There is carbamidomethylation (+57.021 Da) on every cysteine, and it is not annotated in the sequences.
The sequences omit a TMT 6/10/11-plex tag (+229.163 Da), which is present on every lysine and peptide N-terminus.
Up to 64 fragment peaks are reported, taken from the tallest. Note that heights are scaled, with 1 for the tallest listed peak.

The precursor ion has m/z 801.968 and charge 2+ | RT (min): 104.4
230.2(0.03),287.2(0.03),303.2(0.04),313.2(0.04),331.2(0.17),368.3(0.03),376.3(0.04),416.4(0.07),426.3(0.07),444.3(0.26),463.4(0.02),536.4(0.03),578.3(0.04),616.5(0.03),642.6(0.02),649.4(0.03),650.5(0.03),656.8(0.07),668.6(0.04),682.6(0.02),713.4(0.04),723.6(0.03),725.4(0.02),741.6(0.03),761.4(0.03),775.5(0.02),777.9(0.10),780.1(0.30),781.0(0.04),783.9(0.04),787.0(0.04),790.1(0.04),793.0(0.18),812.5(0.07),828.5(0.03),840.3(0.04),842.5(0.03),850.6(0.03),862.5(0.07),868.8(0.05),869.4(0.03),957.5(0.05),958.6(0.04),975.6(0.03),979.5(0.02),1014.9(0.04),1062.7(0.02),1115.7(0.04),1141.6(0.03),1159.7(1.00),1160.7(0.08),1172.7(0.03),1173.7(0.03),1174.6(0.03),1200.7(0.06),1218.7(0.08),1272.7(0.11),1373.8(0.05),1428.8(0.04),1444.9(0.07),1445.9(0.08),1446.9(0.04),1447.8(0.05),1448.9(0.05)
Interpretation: TIPSLTSTSTPLR
How sure: confident
Mods: only the fixed ones | Elemental formula: C67[13C]4H124N17[15N]O23 | Theoretical neutral mass: 1601.9191 Da | Cleavages seen: 8 of 12 | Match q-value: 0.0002 | Protein match: Ubiquitin carboxyl-terminal hydrolase 37 (USP37, Q86T82) | Observed mass: 1601.921 Da | Residues whose order the peaks leave open: S7-T10, P11-L12
Matched peaks: 761.4 (y7), 862.5 (y8), 975.6 (y9), 1062.7 (y10), 1159.7 (y11), 1272.7 (y12), 331.2 (b1), 444.3 (b2), 741.6 (b5), 842.5 (b6), 1218.7 (b10), 1428.8 (b12), 368.3 (y3-NH3), 957.5 (y9-H2O), 1141.6 (y11-H2O), 426.3 (b2-H2O), 723.6 (b5-H2O), 1200.7 (b10-H2O), 303.2 (a1), 416.4 (a2), 793.0 (prec-H2O^2), 1160.7 (y11 iso1)

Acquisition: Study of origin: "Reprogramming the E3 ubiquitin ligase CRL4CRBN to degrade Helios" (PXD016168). The specimen is from Homo sapiens. Digested with trypsin. Fragmentation was carried out by CID, with Orbitrap Fusion Lumos as the instrument. Low-resolution MS/MS; allow 0.5 m/z on fragment masses.